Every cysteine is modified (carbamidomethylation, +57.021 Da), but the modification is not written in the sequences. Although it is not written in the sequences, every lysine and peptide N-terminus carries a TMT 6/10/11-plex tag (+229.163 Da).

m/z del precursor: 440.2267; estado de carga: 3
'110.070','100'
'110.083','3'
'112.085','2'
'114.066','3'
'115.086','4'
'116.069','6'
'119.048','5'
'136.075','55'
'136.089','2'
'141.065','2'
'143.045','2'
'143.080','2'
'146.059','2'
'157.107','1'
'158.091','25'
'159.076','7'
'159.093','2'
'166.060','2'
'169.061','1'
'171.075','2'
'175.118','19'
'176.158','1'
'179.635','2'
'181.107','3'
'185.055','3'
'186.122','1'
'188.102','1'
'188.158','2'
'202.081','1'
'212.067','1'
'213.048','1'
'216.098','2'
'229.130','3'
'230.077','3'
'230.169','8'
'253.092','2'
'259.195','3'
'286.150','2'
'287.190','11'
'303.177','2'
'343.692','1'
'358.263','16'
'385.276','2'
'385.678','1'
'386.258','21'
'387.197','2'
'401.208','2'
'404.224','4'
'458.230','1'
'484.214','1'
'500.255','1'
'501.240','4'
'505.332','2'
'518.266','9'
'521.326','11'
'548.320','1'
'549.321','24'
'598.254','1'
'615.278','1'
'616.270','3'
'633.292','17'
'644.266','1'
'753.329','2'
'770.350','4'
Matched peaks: 110.070 imm. H | 112.085 imm. R-NH3 | 136.075 imm. Y | 141.065 int(TG-H2O) | 157.107 y1-H2O | 158.091 y1-NH3 | 159.076 int(TG) | 159.093 y1-NH3 isotope | 175.118 y1 | 188.102 int(NT-CO) | 202.081 int(DN-CO) | 216.098 int(NT) | 229.130 y2-NH3 | 230.077 int(DN) | 230.169 cleaved tag | 253.092 int(HD) | 259.195 a1 | 286.150 y3-NH3 | 287.190 b1 | 303.177 y3 | 343.692 b4++ | 358.263 a2 | 385.678 y7++ | 386.258 b2 | 387.197 y4-NH3 | 401.208 b5++ | 404.224 y4 | 458.230 b6++ | 500.255 y5-H2O | 501.240 y5-NH3 | 518.266 y5 | 521.326 a3 | 549.321 b3 | 615.278 y6-H2O | 616.270 y6-NH3 | 633.292 y6 | 753.329 y7-NH3 | 770.350 y7
Proposed peptide: GVYHDNTGAR
Estimated confidence: almost certain
Intensity explained: 86%
Order taken from the database: G8-A9

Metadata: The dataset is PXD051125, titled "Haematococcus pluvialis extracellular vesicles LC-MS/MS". Conditions of this sample: organism: Haematococcus pluvialis; material: extracellular vesicles from culture medium; treatment: high light (350 µmol/m2/s) and sodium acetate (45 mM) stress; extract: exosome protein extraction kit, tryptic peptides; method: TMT labelling, HPLC fractionation, LC-MS/MS. Protease used: trypsin.